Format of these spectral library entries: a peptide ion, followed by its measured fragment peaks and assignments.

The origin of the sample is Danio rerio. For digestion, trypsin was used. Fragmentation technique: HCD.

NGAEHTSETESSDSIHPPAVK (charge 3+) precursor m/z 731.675
[1682.6893 0.05][b16+] [1545.6420 0.09][b15+] [1527.6205 0.08][b15-H2O+] [1432.5470 0.08][b14+] [1414.5360 0.08][b14-H2O+]
[1345.5200 0.04][b13+] [1266.6416 0.04][y12+] [1174.4886 0.04] [1137.5940 0.13][y11+] [1125.4489 0.03][b11-H2O+]
[1056.4254 0.12][b10+] [1050.5619 0.11][y10+] [1038.4143 0.05][b10-H2O+] [1023.9548 0.05][b20++] [1009.9521 0.04]
[974.9223 0.09][b19++ iso1] [974.4254 0.06][b19++] [965.9096 0.05][b19-NH3++] [963.5317 0.09][y9+] [927.3784 0.08][b9+]
[911.4411 0.06][y17++] [910.3646 0.04][b9-NH3+] [909.3740 0.09][b9-H2O+] [848.4999 0.09][y8+] [842.9105 0.05][y16++]
[841.8513 0.07][b16++] [826.3345 0.11][b8+] [808.3224 0.04][b8-H2O+] [726.0011 0.10][precursor-NH3+++] [725.6730 0.06][precursor-H2O+++]
[720.3286 0.07] [716.7817 0.04][b14++] [693.6630 0.05][y20+++] [682.3741 0.04] [679.8331 0.05]
[648.3844 0.21][y6+] [630.3738 0.05] [610.2591 0.07][b6+] [607.9604 0.04] [569.3007 0.05][y11++]
[563.2281 0.05][b11-H2O++] [525.7854 0.03][y10++] [519.7112 0.04][b10-H2O++] [511.3251 1.00][y5+] [509.2122 0.07][b5+]
[493.3140 0.07] [481.2180 0.04][a5+] [464.1922 0.05][b9++] [455.1906 0.06][b9-H2O++] [424.7556 0.04][y8++]
[414.2717 0.13][y4+] [383.2307 0.06] [365.2193 0.14][internal PPAV] [337.2241 0.06] [324.6959 0.14][y6++]
[267.1095 0.03][internal EH] [266.1505 0.07][internal PPA] [246.1818 0.06][y2+] [243.1095 0.09][b3+] [239.1146 0.04][internal HT]
[235.1199 0.04][internal HP] [227.2190 0.07] [204.0870 0.05] [172.0722 0.12][b2+]
Confidence: 0.98

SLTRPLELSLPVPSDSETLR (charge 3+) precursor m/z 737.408
[1490.6407 0.04] [1278.7864 0.13] [1209.5822 0.08] [1208.6033 0.05] [1110.6506 0.40][b10+]
[1100.5616 0.65][y10+] [1082.6615 0.28][a10+] [1005.4230 0.04] [1003.5151 0.07][y9+] [998.5598 0.06]
[997.5733 0.29][b9+] [979.5573 0.29][b9-H2O+] [974.9128 0.08] [943.4044 0.04] [942.9174 0.10]
[904.4383 1.00][y8+] [807.3859 0.16][y7+] [797.4524 0.11][b7+] [779.4430 0.10][b7-H2O+] [765.3446 0.04]
[764.8548 0.05] [720.3546 0.13][y6+] [605.3259 0.11][y5+] [601.9706 0.04] [559.2057 0.04]
[546.8258 0.07][b10-H2O++] [490.7843 0.04] [481.2763 0.06] [479.2723 0.05] [460.8722 0.04]
[458.2736 0.04][b4+] [455.7718 0.06][b8++] [452.7224 0.34][y8++] [421.1394 0.03] [314.4228 0.03]
[300.0501 0.04] [278.1540 0.06] [261.1611 0.05] [238.0154 0.04] [233.1653 0.36]
[227.2256 0.41] [205.0650 0.05] [201.1241 0.05][b2+] [197.1285 0.10][internal PV] [185.1647 0.04]
[175.1198 0.10][y1+] [173.1288 0.07][a2+] [169.1341 0.20][internal PV-CO]
Confidence: 0.99

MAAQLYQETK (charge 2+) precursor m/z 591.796
[1070.5045 0.15] [1051.5455 0.26][y9+] [983.4695 0.13] [980.5084 0.46][y8+] [945.4722 0.06]
[909.4681 0.22][y7+] [894.4840 0.06] [892.4448 0.31][y7-NH3+] [891.4599 0.08][y7-H2O+] [857.4511 0.13]
[840.4318 0.09] [837.4619 0.05] [783.3521 0.11] [781.4116 0.68][y6+] [740.4080 0.05]
[668.3265 0.63][y5+] [633.2914 0.05] [632.3383 0.06] [533.2681 0.06] [505.2629 0.21][y4+]
[488.2349 0.16][y4-NH3+] [487.2513 0.12][y4-H2O+] [446.2331 0.07][y7-H2O++] [429.2292 0.09] [421.1734 0.08][internal YQE]
[420.7185 0.05] [411.2245 0.06] [405.2143 0.10][internal QLY] [402.1812 0.07][b4+] [377.2033 0.13][y3+]
[369.2255 0.19] [359.1938 0.16][y3-H2O+] [313.1880 0.11][internal AQL] [299.1375 0.07] [292.1300 0.13][internal YQ]
[291.1498 0.10] [284.1607 0.08] [274.1225 0.27][b3+] [271.1403 0.15][internal AAQ] [258.1096 0.09][internal QE]
[248.1611 0.25][y2+] [240.0982 0.07][internal QE-H2O] [230.1510 0.07][y2-H2O+] [228.1350 0.08] [227.2170 0.10]
[226.1193 0.06] [203.0855 0.73][b2+] [201.1242 0.12] [200.1401 0.17] [200.1036 0.28][internal AQ]
[187.1084 0.07] [185.0928 0.06] [183.1132 0.08] [183.0767 0.07] [175.1194 0.12]
[175.0905 1.00][a2+] [173.1290 0.29] [155.1185 0.05] [147.1132 0.28][y1+] [143.0818 0.08][internal AA]
[136.0761 0.29][Imm-Y] [130.0866 0.13][y1-NH3+] [130.0690 0.34] [129.1026 0.29][y1-H2O+]
Confidence: 0.99

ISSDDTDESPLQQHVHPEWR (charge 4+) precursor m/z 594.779
[1088.5433 0.12][y8+] [960.4831 0.17][y7+] [930.5145 0.65] [929.5068 0.16] [879.4265 0.12][y14++]
[840.4525 0.07] [823.4240 0.18][y6+] [821.9099 0.10][y13++] [812.9070 0.06][y13-H2O++] [801.4677 0.63]
[800.4649 0.23] [757.3887 0.25][y12++] [734.2854 0.08][b7+] [724.3552 0.41][y5+] [713.8728 0.55][y11++]
[703.3899 0.09][internal PLQQHV] [688.3831 1.00] [687.3804 0.72] [671.3575 0.21] [670.3560 0.19]
[665.3457 0.19][y10++] [608.8051 0.08][y9++] [604.3240 0.08][internal PLQQH] [600.2927 0.15][y9-NH3++] [599.7988 0.09][y9-H2O++]
[587.2952 0.65][y4+] [560.3242 0.70] [559.3214 0.65] [536.2649 0.07][y8-NH3++] [483.2089 0.09]
[480.2751 0.09] [476.2520 0.19][y11+++] [430.2784 0.37] [388.1363 0.20] [370.1254 0.39]
[361.1993 0.27][y2+] [359.2408 0.18] [352.1147 0.07] [342.1303 0.07] [339.2034 0.09][internal PLQ]
[335.6902 0.09] [332.1098 0.09][internal DDT] [318.0941 0.09][internal SDD] [314.0993 0.08][internal DDT-H2O] [259.0934 0.31]
[258.1093 0.08] [246.1569 0.31] [245.0777 0.08] [242.1506 0.12] [241.0827 0.57]
[231.0983 0.33] [227.2175 0.08] [225.1241 0.06] [217.0824 0.11] [215.1399 0.07]
[213.0876 0.16] [203.0670 0.12] [201.1239 0.15][b2+] [197.1291 0.11] [195.0773 0.12]
[183.1498 0.11] [175.1195 0.28][y1+] [175.0720 0.10] [173.1290 0.21][a2+]
Confidence: 0.99

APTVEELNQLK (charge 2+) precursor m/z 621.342
[1129.6572 0.24] [1083.5731 0.11] [1073.5870 0.80][y9+] [999.4839 0.33] [979.5347 0.20]
[972.5386 0.69][y8+] [932.5191 0.09] [873.4697 1.00][y7+] [855.4603 0.12][y7-H2O+] [833.4543 0.19]
[829.3143 0.12] [781.4147 0.16] [765.4028 0.25] [744.4270 0.39][y6+] [704.4219 0.55]
[677.3827 0.29] [676.3797 0.17] [652.3184 0.15] [615.3840 0.26][y5+] [607.3678 0.16]
[585.8232 0.43][y10++] [537.2903 0.16] [507.2936 0.23] [502.2997 0.25][y4+] [408.2249 0.15]
[388.2552 0.11][y3+] [371.2301 0.11][y3-NH3+] [352.7146 0.26] [351.2031 0.09][b4-H2O+] [341.2205 0.09]
[330.1659 0.10][internal TVE] [325.1883 0.08] [311.1720 0.11] [304.1879 0.13] [280.1662 0.12]
[270.1454 0.36][b3+] [263.1388 0.09] [260.1977 0.20][y2+] [252.1350 0.31][b3-H2O+] [243.1344 0.30][internal EL]
[243.1102 0.09][internal NQ] [235.1446 0.15] [228.1349 0.09][internal LN] [227.2252 0.19] [226.1189 0.12]
[215.1396 0.65][internal EL-CO] [201.1241 0.22][internal TV] [200.1399 0.18][internal LN-CO] [199.1083 0.29][internal PT] [187.1446 0.21]
[183.1136 0.12][internal TV-H2O] [181.0977 0.20][internal PT-H2O] [175.1195 0.30] [173.1290 0.28][internal TV-CO] [171.1133 0.32][internal PT-CO]
[169.0976 0.46][b2+] [159.0920 0.17] [155.1184 0.11] [147.1132 0.32][y1+] [143.1183 0.28]
[141.1026 0.60][a2+] [136.0760 0.39] [130.0866 0.17][y1-NH3+] [129.1026 0.53][y1-H2O+]
Confidence: 0.99